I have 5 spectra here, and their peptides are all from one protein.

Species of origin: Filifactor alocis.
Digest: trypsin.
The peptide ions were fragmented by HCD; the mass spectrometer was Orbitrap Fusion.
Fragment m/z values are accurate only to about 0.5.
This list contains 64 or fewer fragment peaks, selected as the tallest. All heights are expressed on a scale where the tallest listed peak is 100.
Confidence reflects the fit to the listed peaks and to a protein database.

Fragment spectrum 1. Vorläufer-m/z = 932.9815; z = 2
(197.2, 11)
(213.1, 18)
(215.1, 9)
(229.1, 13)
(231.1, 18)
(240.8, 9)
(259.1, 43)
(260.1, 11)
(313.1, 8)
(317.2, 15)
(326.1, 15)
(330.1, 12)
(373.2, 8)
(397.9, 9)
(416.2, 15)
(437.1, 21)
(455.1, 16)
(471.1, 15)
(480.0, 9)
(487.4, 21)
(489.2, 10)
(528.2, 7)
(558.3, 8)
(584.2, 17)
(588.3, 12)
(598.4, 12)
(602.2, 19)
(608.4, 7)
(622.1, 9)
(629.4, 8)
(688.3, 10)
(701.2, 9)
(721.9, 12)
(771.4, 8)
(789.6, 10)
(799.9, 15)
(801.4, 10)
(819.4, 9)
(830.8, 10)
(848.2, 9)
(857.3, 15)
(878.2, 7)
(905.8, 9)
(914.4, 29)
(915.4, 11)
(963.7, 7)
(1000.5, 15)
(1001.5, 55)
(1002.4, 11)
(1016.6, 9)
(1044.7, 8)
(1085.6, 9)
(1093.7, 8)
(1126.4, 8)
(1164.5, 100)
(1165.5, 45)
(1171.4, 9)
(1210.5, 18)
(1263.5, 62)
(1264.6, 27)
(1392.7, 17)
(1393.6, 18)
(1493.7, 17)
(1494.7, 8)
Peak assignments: y3 +GLK 317.2, y4 +V 416.2, y6 +AA 558.3, y7 +A 629.4, y10 +GDI 914.4, y11 +S 1001.5, y12 +Y 1164.5, y13 +V 1263.5, y14 +E 1392.7, y15 +T 1493.7, b2 +EE 259.1, b5 +ITE 602.2, b6 +V 701.2, b4-18 455.1, b5-18 584.2, a2 231.1, y10 13C 915.4, y11 13C 1002.4, y12 13C 1165.5, y13 13C 1264.6, y14 13C 1393.6, y15 13C 1494.7
Candidate: EEITEVYSGDIAAAVGLK - almost certain

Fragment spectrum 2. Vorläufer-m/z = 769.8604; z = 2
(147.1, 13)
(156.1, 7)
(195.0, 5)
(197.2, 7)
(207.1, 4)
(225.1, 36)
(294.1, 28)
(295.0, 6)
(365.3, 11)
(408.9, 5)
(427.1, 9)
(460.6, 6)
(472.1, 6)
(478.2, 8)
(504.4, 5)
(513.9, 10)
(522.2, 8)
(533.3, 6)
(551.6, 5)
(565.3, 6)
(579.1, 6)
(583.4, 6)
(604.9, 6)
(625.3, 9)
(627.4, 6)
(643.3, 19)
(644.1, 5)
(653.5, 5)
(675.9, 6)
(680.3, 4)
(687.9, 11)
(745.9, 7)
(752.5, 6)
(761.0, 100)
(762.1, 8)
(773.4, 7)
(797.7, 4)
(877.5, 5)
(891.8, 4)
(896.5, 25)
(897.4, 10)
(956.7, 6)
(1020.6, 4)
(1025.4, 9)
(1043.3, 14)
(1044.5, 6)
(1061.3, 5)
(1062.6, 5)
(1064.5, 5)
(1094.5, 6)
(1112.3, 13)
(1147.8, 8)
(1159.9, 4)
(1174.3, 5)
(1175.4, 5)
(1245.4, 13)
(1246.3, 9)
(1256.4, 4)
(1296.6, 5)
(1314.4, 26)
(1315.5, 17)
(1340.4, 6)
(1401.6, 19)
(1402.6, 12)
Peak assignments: y1 +K 147.1, y2 +F 294.1, y3 +A 365.3, y4 +L 478.2, y5 +S 565.3, y8 +PFS 896.5, y9 +E 1025.4, y10 +S 1112.3, y12 +SD 1314.4, y13 +S 1401.6, b2 +HS 225.1, b4 +SD 427.1, b6 +SE 643.3, b10 1061.3, b11 +L 1174.3, b12 +A 1245.4, y10-18 1094.5, y12-18 1296.6, b2-18 207.1, b4-18 408.9, b6-18 625.3, b10-18 1043.3, b10-18^2 522.2, b13-18^2 687.9, precursor-18^2 761.0, b6 13C 644.1, y8 13C 897.4, b10-18 13C 1044.5, b12 13C 1246.3, y12 13C 1315.5, y13 13C 1402.6
Candidate: HSSDSEPFSSLAFK - almost certain

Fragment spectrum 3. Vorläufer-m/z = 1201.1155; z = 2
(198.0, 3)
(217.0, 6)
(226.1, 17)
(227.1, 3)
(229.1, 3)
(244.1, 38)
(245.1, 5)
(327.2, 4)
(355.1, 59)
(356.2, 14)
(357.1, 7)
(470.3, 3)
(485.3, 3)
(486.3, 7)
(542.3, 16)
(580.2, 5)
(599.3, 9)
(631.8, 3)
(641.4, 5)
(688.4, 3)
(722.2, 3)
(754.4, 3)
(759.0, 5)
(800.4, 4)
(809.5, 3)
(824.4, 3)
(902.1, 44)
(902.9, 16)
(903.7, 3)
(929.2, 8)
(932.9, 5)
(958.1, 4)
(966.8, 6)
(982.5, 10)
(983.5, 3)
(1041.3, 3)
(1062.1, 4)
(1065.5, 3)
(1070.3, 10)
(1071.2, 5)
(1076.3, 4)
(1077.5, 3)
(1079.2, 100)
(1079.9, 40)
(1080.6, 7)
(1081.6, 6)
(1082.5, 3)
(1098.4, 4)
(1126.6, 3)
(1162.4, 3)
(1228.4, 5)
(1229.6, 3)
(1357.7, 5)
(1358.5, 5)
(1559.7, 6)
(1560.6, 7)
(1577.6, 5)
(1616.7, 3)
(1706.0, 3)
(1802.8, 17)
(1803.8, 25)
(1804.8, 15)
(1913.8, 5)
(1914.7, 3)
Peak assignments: y2 +PK 244.1, y5 +GAI 485.3, y6 +G 542.3, y7 +V 641.4, y8 +I 754.4, y10 +NN 982.5, y13 +EFV 1357.7, y15 +GY 1577.6, y18 +PGA 1802.8, y18^2 902.1, y21^2 +PQE 1079.2, b2 +MI 245.1, b4 +PQ 470.3, b5 +E 599.3, b8 +PGA 824.4, y2-18 226.1, a2 217.0, y10 13C 983.5, y13 13C 1358.5
Candidate: MIPQEPGAGYEFVNNIVGGAIPK - almost certain

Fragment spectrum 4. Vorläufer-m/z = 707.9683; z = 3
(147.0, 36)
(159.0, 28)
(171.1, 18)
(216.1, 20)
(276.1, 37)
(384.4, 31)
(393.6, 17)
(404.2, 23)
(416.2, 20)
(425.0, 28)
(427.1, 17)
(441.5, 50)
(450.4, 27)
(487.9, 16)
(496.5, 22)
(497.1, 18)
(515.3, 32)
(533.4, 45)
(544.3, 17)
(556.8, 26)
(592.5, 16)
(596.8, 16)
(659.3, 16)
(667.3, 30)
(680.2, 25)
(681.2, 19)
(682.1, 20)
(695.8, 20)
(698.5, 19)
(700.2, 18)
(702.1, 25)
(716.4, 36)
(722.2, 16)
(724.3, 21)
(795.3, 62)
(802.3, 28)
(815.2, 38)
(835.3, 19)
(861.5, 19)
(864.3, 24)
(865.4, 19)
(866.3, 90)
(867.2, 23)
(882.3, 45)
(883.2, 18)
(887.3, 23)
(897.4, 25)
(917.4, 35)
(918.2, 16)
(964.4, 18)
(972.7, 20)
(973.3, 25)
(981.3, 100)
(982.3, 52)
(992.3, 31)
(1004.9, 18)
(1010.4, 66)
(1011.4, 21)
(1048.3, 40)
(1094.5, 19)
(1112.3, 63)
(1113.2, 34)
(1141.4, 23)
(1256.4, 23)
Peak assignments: y1 +K 147.0, y2 +E 276.1, y3 +Q 404.2, y4 +E 533.4, y5 +M(ox) 680.2, y6 +W 866.3, y7 +D 981.3, y8 +M 1112.3, y8^2 556.8, y11^2 +ASQ 700.2, y14^2 +HEG 861.5, y17^2 +GET 1004.9, b2 +LG 171.1, b6 667.3, b7 +G 724.3, b9 +AS 882.3, b9^2 441.5, b10 +Q 1010.4, b11 +M 1141.4, b12 +D 1256.4, b13^2 +W 722.2, y7-17 964.4, y8-18 1094.5, b9-18 864.3, b8 or b14^2 795.3, precursor-18^3 702.1, imm(W) 159.0, y6 13C 867.2, b9 13C 883.2, y7 13C 982.3, b10 13C 1011.4, y8 13C 1113.2
Candidate: LGETHEGASQMDWM(ox)EQEK - almost certain

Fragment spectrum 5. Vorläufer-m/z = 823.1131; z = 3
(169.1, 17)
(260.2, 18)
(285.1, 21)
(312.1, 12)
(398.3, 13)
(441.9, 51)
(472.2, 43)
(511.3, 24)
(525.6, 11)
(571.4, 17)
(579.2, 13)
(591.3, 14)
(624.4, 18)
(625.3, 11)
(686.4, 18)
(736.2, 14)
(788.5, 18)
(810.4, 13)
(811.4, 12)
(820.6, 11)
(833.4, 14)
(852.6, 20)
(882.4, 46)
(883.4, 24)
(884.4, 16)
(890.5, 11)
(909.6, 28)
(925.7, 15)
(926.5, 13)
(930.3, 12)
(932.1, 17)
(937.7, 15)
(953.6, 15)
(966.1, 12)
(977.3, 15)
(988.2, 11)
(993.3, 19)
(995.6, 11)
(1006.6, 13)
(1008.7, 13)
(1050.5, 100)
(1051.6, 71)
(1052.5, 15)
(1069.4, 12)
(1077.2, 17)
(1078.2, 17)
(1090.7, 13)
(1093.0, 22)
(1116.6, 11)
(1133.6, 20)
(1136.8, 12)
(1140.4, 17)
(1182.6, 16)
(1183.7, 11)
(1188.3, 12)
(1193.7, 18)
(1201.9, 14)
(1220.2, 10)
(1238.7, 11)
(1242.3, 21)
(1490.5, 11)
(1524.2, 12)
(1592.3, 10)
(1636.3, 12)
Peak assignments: y2 +IK 260.2, y4 +PD 472.2, y5 +V 571.4, y6 +D 686.4, y8 +PV 882.4, y8^2 441.9, y9 +A 953.6, y10 +P 1050.5, y11^2 +M 591.3, b3 +GVQ 285.1, b4 +L 398.3, b5 +L 511.3, b6 +L 624.4, b8 +DA 810.4, b9 +V 909.6, b10 +V 1008.7, y8 13C 883.4, y10 13C 1051.6
Candidate: GVQLLLDAVVDYMPAPVDVPDIK - almost certain

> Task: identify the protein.
Elongation factor G (fusA, D6GR12).

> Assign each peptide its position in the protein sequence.
LGETHEGASQMDWMEQEK (40-57), GVQLLLDAVVDYMPAPVDVPDIK (266-288), HSSDSEPFSSLAFK (300-313), EEITEVYSGDIAAAVGLK (362-379), MIPQEPGAGYEFVNNIVGGAIPK (511-533).

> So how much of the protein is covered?
Together they cover 96 out of 690 residues (14%).